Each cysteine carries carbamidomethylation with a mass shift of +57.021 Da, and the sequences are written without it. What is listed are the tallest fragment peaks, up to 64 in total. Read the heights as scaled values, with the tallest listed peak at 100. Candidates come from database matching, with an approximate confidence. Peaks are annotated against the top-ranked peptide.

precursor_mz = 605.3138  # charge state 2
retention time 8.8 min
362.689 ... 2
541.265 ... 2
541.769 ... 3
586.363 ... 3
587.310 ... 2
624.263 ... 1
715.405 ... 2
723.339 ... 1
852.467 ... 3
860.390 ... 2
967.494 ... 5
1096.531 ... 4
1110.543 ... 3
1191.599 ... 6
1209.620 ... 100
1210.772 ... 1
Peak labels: 586.36 [y5], 715.41 [y6], 852.47 [y7], 967.49 [y8], 1096.53 [y9], 624.26 [b5], 723.34 [b6], 1209.62 [parent]
Top hit: LEDHEVRPSK, 90%
Modifications: none | Molecular formula: C51H84N16O18 | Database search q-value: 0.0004 | Specificity: one end was not made by the enzyme

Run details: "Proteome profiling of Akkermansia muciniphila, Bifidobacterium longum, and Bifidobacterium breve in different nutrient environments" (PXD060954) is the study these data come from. The sample was sourced from Akkermansia muciniphila ATCC BAA-835. The study asks how glycans shape growth and protein expression of Akkermansia muciniphila, Bifidobacterium breve and Bifidobacterium longum in monoculture and pairwise co-culture. Cultures were grown anaerobically for 24 h in BHI base medium alone or with glucose + N-acetylglucosamine, mucin or arabinoxylan, with three biological replicates each, and analysed by label-free proteomics. Conditions of this sample: strain: ATCC BAA-835; treatment: monoculture; medium: BHI base medium; material: cell pellet; time: 24 h. Peptides were generated by digestion with trypsin. Spectra were acquired on timsTOF Pro.